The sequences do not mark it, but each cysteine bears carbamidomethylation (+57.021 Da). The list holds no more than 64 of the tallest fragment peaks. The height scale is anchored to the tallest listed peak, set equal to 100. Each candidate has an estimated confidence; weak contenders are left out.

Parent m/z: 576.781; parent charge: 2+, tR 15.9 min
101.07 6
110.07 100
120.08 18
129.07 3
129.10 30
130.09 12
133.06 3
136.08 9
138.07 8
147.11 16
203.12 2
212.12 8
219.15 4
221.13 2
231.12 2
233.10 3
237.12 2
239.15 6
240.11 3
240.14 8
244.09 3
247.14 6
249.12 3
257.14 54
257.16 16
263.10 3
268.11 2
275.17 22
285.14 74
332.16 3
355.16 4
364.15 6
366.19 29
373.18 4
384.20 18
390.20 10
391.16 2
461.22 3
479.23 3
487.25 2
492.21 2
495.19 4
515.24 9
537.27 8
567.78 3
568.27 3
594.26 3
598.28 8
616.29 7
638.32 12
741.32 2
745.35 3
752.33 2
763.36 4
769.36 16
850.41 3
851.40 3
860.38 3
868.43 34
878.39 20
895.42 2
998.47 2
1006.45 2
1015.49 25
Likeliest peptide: HFVMTFDQK 0.99
Elemental formula: C53H77N13O14S
Calculated mass: 1151.5434 Da
Share of listed intensity explained: 90%
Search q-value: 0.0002
Organism: Plasmodium falciparum
Measured neutral mass: 1151.547 Da
Residues the ladder does not order: none
Peaks accounted for:
mz,ion
147.11,y1
275.17,y2
390.20,y3
537.27,y4
638.32,y5
769.36,y6
868.43,y7
1015.49,y8
285.14,b2
384.20,b3
515.24,b4
616.29,b5
763.36,b6
878.39,b7
1006.45,b8
129.10,y1-H2O
130.09,y1-NH3
257.16,y2-H2O
373.18,y3-NH3
752.33,y6-NH3
850.41,y7-H2O
851.40,y7-NH3
998.47,y8-NH3
366.19,b3-H2O
249.12,b4-H2O 2+
598.28,b5-H2O
745.35,b6-H2O
860.38,b7-H2O
257.14,a2
487.25,a4
567.78,precursor-H2O 2+
568.27,precursor-NH3 2+
203.12,VM-CO internal
219.15,FV-CO internal
231.12,VM internal
233.10,MT internal
244.09,DQ internal
247.14,FV internal
263.10,FD internal
332.16,VMT internal
364.15,TFD internal
479.23,FVMT internal
495.19,MTFD internal
101.07,Q immonium
110.07,H immonium
120.08,F immonium

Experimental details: The biological material was derived from Plasmodium falciparum 3D7. Sample details: strain: 3D7; material: gametocytes; extract: acid-extracted histones, in-gel digest. Digestion enzyme: trypsin. Run on Q Exactive Plus.